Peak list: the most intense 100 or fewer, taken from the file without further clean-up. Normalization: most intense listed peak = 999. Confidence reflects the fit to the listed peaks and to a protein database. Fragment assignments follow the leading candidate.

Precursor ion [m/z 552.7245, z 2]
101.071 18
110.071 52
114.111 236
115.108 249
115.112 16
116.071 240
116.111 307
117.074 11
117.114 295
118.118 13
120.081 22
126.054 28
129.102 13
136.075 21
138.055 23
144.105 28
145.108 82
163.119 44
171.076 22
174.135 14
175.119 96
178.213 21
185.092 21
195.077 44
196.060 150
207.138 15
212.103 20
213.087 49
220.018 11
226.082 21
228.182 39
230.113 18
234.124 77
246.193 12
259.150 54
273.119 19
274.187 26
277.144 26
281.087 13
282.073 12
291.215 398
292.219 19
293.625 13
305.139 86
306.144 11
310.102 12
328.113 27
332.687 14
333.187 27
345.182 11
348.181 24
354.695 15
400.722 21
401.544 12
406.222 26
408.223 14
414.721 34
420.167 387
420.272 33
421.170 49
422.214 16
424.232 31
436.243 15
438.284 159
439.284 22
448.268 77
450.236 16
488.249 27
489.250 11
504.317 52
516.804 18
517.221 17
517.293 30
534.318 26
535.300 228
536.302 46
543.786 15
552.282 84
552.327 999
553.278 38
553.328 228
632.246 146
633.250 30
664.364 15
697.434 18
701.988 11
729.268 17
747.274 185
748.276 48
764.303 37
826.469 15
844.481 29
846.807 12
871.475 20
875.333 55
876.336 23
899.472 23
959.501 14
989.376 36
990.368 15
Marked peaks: b2 at 420.167, reporter at 116.111, reporter at 117.114, reporter at 115.108, reporter at 114.111, b5 at 747.274, b4 at 632.246, b1 at 305.139, whole tag at 145.108, b6 at 875.333, b2 13C at 421.170, y2-17 at 213.087, b5 13C at 748.276, b7 at 989.376, b4 13C at 633.250, internal DPN(deam) at 328.113, a1 at 277.144, b6 13C at 876.336, y2-18 at 212.103, y2 at 230.113, imm. Q at 101.071, b3 at 517.221, b5-18 at 729.268, reporter at 115.112, reporter 13C at 118.118, b1 13C at 306.144
Candidate: (itraq4)-C(cam)DPN(deam)DQNP (confident, 99%)
Mass error: +3.0 ppm; Share of listed intensity explained: 37%; From protein: Sorbitol dehydrogenase (Sord, Q64442); Residues: 350-357; Organism: Mus musculus; Observed mass: 1103.434 Da

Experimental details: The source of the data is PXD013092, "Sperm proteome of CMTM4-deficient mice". Sample organism: Mus musculus. Peptides were produced with trypsin as the protease. Mass spectrometer used: Q Exactive.